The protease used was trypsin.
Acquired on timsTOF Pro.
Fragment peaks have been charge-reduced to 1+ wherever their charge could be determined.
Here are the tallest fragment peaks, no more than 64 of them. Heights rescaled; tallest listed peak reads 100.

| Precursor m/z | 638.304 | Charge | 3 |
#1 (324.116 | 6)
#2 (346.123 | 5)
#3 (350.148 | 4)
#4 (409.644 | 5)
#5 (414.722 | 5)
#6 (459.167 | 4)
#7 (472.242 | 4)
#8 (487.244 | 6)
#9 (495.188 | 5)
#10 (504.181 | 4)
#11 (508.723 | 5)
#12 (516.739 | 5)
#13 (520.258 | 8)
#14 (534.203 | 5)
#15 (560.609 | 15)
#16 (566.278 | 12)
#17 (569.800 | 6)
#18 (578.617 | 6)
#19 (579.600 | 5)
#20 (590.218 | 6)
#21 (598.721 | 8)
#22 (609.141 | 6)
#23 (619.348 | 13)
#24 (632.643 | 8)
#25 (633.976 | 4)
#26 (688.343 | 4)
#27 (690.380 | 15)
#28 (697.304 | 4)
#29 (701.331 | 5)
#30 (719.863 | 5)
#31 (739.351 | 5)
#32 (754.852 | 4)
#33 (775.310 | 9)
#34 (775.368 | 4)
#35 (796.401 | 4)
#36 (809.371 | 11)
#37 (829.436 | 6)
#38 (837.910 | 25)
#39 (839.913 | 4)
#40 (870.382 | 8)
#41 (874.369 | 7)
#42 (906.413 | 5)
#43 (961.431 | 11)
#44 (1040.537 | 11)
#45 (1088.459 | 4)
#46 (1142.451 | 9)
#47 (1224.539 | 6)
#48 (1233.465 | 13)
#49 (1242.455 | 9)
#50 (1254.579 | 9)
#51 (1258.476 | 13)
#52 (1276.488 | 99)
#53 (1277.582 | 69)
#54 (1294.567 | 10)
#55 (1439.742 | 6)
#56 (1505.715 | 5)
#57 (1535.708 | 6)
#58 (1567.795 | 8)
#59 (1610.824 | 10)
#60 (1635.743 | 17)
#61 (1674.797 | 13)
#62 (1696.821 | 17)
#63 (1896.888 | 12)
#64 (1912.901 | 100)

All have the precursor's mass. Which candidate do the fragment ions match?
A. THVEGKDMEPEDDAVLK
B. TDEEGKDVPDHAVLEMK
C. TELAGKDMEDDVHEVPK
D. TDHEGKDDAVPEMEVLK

B (TDEEGKDVPDHAVLEMK). Ion types: b and y; matched: 3 for A, 14 for B, 2 for C and 4 for D.

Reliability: 0.99
Peak assignments: 346.123 (b(3)) | 520.258 (y(9) 2+) | 566.278 (y(15) 3+) | 569.800 (y(10) 2+) | 619.348 (y(5)) | 690.380 (y(6)) | 697.304 (b(13) 2+) | 719.863 (y(13) 2+) | 775.310 (b(7)) | 809.371 (b(15)-H2O 2+) | 839.913 (y(15)-H2O 2+) | 874.369 (b(8)) | 906.413 (y(16) 2+) | 1294.567 (b(12)) | 1567.795 (y(14)) | 1635.743 (b(15)) | 1696.821 (y(15))